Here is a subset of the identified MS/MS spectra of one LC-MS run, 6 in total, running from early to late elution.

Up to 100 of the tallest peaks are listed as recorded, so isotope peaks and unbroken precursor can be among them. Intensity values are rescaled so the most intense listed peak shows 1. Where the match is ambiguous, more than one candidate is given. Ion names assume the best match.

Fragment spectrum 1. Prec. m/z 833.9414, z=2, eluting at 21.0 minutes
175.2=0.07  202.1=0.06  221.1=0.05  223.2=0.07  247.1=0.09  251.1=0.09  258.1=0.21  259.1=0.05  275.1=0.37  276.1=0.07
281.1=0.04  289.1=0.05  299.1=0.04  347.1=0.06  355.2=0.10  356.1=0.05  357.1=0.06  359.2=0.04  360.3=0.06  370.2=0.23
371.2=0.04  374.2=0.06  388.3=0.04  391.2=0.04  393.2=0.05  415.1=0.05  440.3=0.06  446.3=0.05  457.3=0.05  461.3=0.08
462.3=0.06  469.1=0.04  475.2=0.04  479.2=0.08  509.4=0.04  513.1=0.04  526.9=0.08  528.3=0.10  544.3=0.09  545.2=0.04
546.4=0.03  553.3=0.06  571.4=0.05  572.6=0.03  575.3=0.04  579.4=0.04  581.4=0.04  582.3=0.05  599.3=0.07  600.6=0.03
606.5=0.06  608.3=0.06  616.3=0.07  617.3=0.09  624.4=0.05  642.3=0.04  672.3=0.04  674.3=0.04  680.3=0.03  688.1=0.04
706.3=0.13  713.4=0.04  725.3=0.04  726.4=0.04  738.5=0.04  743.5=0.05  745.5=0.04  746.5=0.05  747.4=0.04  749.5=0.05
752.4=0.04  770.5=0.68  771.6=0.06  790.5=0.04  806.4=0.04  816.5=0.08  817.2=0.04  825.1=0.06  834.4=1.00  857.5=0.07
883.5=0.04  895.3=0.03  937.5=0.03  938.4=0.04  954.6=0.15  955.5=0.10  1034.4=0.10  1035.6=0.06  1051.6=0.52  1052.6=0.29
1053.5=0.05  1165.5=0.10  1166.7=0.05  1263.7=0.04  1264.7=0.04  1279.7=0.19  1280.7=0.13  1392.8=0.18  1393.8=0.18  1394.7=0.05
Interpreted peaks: 175.2 y1 +R, 446.3 y4 +GLT, 857.5 y8, 954.6 y9 +P, 1051.6 y10 +P, 1165.5 y11 +N, 1279.7 y12 +N, 1392.8 y13 +L, 275.1 b2 +HH, 388.3 b3 +L, 616.3 b5 +NN, 713.4 b6 +P, 528.3 y5-NH3, 743.5 y7-NH3, 937.5 y9-NH3, 370.2 b3-H2O, 599.3 b5-NH3, 247.1 a2, 360.3 a3, 825.1 p-H2O++, 371.2 b3-H2O M+1, 955.5 y9 M+1, 1052.6 y10 M+1, 1166.7 y11 M+1, 1280.7 y12 M+1, 1393.8 y13 M+1
Best hit: HHLNNPPPSQVGLTR, very high
Chemical formula: C72H115N25O21 | Precursor error: -1.0 ppm | Bonds covered: 8 of 14 | Precursor neutral mass: 1665.868 Da | Stretches of unproven order: P8-V11, G12-T14

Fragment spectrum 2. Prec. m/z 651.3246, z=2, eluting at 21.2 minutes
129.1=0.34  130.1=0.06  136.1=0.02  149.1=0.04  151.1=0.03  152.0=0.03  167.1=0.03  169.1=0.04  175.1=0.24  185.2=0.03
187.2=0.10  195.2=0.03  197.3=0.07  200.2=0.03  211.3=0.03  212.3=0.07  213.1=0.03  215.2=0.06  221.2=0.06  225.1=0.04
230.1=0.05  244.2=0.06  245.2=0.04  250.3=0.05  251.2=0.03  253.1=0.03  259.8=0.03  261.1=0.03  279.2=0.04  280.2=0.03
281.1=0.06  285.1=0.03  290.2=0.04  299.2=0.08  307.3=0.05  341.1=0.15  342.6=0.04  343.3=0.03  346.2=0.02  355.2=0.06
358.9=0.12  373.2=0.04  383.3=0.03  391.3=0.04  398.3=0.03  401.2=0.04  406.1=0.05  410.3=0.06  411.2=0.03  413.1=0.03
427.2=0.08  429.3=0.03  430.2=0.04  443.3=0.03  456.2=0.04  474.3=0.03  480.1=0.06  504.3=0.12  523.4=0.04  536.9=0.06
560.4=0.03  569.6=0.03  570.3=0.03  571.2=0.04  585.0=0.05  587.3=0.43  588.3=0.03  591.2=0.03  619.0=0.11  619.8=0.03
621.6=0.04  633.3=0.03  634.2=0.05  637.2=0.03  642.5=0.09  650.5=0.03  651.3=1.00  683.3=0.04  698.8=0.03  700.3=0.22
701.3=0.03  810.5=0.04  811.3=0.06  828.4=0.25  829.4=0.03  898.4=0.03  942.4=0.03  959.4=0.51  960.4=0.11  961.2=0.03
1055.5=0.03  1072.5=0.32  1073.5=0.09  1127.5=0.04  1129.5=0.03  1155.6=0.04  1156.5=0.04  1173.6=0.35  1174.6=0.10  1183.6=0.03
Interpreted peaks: 175.1 y1 +R, 290.2 y2 +D, 427.2 y3 +H, 587.3 y4 +C[Carbamidomethyl], 700.3 y5 +L, 828.4 y6 +Q, 959.4 y7 +M, 480.1 y7++, 1072.5 y8 +I, 536.9 y8++, 1173.6 y9 +T, 230.1 b2 +KT, 343.3 b3 +I, 474.3 b4 +M, 1127.5 b9, 410.3 y3-NH3, 570.3 y4-NH3, 683.3 y5-NH3, 810.5 y6-H2O, 942.4 y7-NH3, 1055.5 y8-NH3, 1155.6 y9-H2O, 1156.5 y9-NH3, 212.3 b2-H2O, 456.2 b4-H2O, 642.5 p-H2O++, 588.3 y4 M+1, 701.3 y5 M+1, 829.4 y6 M+1, 960.4 y7 M+1, 1073.5 y8 M+1, 1174.6 y9 M+1
Best hit: KTIMQLC[Carbamidomethyl]HDR, very high
Chemical formula: C53H92N18O16S2 | Precursor error: -2.6 ppm | Bonds covered: 9 of 9 | Precursor neutral mass: 1300.635 Da | Stretches of unproven order: none

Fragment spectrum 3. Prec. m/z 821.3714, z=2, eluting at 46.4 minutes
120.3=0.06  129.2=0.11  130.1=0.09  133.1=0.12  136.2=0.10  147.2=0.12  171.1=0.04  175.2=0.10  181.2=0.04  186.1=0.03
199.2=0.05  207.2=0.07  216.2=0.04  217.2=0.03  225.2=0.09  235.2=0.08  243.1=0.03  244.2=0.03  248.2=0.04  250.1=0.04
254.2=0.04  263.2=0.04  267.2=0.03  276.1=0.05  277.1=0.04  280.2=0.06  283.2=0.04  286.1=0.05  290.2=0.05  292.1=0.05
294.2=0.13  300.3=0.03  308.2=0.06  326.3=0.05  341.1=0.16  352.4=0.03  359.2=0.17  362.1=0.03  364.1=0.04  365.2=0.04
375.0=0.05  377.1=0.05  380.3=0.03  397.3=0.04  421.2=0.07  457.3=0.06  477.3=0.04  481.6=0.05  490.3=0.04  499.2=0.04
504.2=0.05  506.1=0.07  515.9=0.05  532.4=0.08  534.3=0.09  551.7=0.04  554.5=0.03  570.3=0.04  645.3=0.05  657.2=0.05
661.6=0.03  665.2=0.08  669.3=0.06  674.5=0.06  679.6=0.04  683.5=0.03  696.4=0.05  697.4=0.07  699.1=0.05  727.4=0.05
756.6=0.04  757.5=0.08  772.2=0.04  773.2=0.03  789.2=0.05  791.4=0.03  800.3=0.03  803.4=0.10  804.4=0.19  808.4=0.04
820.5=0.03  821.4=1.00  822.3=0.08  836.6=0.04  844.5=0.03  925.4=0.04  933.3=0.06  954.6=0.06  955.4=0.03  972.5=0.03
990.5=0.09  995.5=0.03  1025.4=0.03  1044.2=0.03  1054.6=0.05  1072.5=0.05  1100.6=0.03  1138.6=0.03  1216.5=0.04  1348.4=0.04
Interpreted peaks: 147.2 y1 +K, 294.2 y2 +F, 457.3 y3 +Y, 570.3 y4 +L, 836.6 y6 +HE, 933.3 y7 +P, 990.5 y8 +G, 377.1 b3 +ESC[Carbamidomethyl], 1072.5 b9, 1348.4 b11 +LY, 129.2 y1-H2O, 972.5 y8-H2O, 1100.6 y9-H2O, 199.2 b2-H2O, 359.2 b3-H2O, 506.1 b4-H2O, 789.2 b7-NH3, 925.4 b8-H2O, 120.3 F immonium, 136.2 Y immonium
Best hit: ESC[Carbamidomethyl]FQGPHELYFK, very high
Chemical formula: C75H104N18O22S | Precursor error: -0.7 ppm | Bonds covered: 8 of 12 | Precursor neutral mass: 1640.728 Da | Stretches of unproven order: E1-C3, F4-Q5, H8-E9

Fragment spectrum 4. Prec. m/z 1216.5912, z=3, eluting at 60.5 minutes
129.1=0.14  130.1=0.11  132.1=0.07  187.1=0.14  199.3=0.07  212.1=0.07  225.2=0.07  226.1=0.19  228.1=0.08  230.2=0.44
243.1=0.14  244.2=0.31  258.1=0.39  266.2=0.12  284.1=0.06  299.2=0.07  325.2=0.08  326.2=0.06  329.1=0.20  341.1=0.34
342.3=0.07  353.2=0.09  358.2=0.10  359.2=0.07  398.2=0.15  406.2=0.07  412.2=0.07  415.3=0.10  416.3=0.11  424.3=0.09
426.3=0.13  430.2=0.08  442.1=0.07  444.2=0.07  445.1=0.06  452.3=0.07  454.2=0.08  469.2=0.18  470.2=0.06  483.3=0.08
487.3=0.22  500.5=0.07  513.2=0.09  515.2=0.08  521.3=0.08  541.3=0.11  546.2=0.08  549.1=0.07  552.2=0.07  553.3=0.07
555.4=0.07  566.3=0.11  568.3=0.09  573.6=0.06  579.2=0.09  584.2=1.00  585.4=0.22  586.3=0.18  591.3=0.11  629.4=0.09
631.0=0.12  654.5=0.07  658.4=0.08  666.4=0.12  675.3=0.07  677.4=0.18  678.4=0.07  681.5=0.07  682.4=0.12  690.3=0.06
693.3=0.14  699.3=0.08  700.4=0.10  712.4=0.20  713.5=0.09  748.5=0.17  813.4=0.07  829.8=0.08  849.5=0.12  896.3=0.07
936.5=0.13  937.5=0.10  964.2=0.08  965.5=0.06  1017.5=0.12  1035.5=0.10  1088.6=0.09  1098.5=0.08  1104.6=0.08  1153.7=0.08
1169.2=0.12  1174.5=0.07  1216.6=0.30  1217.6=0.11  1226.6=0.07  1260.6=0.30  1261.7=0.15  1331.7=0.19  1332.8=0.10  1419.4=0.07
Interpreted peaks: 244.2 y2 +PK, 187.1 y3++ +E, 430.2 y4 +G, 584.2 y6 +PG, 712.4 y7 +K, 849.5 y8 +H, 936.5 y9 +S, 1035.5 y10 +V, 1260.6 y12 +PQ, 1331.7 y13 +A, 666.4 y13++, 1104.6 y21++, 258.1 b2 +AW, 359.2 b3 +T, 699.3 b6 +QVL, 129.1 y1-H2O, 226.1 y2-H2O, 412.2 y4-H2O, 566.3 y6-H2O, 568.3 b5-H2O, 682.4 b6-NH3, 230.2 a2, 469.2 b4-H2O or y5-H2O, 487.3 y5 or b4, 631.0 y12++ or y18-H2O+++, 585.4 y6 M+1, 713.5 y7 M+1, 1261.7 y12 M+1, 1332.8 y13 M+1
Best hit: AWTQVLLGQAEDKAEVDMDTDAPQVSHKPGGEPK, high
Chemical formula: C157H247N43O55S | Precursor error: -1.5 ppm | Bonds covered: 14 of 33 | Precursor neutral mass: 3646.752 Da | Stretches of unproven order: A1-W2, Q4-L6, L7-K13, A14-D21, P23-Q24, P29-G30, P33-K34

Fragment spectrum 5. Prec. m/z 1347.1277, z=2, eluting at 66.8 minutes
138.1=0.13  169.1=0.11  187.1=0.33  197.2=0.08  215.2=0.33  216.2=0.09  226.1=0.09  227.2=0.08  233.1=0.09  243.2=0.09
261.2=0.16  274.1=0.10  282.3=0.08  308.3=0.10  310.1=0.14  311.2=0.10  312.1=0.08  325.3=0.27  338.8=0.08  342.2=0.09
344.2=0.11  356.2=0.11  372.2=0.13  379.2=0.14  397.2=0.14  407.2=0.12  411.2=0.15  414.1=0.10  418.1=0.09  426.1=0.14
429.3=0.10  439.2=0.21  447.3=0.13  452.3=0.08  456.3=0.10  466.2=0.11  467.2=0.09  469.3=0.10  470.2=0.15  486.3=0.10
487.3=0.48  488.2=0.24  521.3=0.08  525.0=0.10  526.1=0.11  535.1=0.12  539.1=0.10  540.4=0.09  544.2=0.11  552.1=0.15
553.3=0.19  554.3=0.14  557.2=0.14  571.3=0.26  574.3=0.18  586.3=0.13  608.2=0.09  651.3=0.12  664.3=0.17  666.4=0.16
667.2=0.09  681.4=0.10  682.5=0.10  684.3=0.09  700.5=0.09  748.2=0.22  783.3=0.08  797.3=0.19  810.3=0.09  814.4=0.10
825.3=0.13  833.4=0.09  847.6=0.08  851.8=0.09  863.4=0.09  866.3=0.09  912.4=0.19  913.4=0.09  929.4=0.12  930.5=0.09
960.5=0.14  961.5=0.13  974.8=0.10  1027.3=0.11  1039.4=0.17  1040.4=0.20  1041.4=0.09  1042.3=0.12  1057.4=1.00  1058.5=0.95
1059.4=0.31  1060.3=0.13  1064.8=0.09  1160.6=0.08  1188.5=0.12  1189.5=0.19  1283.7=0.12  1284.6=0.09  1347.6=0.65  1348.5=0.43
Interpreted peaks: 261.2 y2 +NK, 487.3 y4 +PE, 574.3 y5 +S, 748.2 y7 +SS, 863.4 y8 +D, 960.5 y9 +P, 1057.4 y10 +P, 1188.5 y11 +M, 215.2 b2 +TL, 447.3 b4 +MT, 544.2 b5 +P, 372.2 y3-H2O, 469.3 y4-H2O, 470.2 y4-NH3, 557.2 y5-NH3, 1039.4 y10-H2O, 197.2 b2-H2O, 429.3 b4-H2O, 187.1 a2
Best hit: TLMTPVQNLEQSYMPPDSSSPENK, very high
Chemical formula: C114H181N29O42S2 | Precursor error: +1.8 ppm | Bonds covered: 11 of 23 | Precursor neutral mass: 2692.241 Da | Stretches of unproven order: T1-L2, M3-T4, V6-Y13, P21-E22, N23-K24

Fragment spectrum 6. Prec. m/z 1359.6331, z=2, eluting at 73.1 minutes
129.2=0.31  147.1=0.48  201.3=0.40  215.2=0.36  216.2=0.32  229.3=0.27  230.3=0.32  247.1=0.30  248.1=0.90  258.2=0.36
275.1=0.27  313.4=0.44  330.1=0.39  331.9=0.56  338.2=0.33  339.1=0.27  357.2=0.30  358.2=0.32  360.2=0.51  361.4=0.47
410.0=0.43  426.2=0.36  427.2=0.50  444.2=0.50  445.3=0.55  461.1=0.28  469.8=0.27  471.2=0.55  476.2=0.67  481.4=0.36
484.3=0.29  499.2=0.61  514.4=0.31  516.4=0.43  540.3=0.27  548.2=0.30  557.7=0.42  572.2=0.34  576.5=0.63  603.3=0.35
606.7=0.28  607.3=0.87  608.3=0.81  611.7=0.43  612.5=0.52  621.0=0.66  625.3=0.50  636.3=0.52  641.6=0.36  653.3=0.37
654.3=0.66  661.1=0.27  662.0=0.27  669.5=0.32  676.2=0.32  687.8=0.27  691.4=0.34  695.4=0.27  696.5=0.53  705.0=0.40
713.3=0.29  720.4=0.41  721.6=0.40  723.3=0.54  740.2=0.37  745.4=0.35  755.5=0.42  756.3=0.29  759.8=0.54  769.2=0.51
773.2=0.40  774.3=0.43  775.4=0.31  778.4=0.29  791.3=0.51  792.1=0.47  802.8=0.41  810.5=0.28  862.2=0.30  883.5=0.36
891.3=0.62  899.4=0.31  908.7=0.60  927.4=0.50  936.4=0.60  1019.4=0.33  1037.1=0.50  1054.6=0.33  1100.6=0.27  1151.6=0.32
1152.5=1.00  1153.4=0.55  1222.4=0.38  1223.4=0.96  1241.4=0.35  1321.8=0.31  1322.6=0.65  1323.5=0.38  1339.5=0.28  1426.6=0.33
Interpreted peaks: 147.1 y1 +K, 248.1 y2 +T, 476.2 y4 +DI, 607.3 y5 +M, 720.4 y6 +L, 936.4 y8 +SE, 516.4 b4, 653.3 b5 +H, 740.2 b6 +S, 1054.6 b9 +SVQ, 1339.5 b12 +DAV, 1426.6 b13 +S, 275.1 b2-NH3, 810.5 b7-NH3
Best hit: QYSHHSSVQDAVSQLDSELMDITK, very high
Chemical formula: C114H180N32O43S | Precursor error: -3.2 ppm | Bonds covered: 12 of 23 | Precursor neutral mass: 2717.252 Da | Stretches of unproven order: Q1-H4, S7-Q9, D10-V12, Q14-D16, S17-E18, D21-I22

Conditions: Origin (species): Homo sapiens. Protease used: trypsin. Fragmentation was carried out by HCD, with Q Exactive HF as the instrument. Low-resolution MS/MS; allow 0.5 m/z on fragment masses.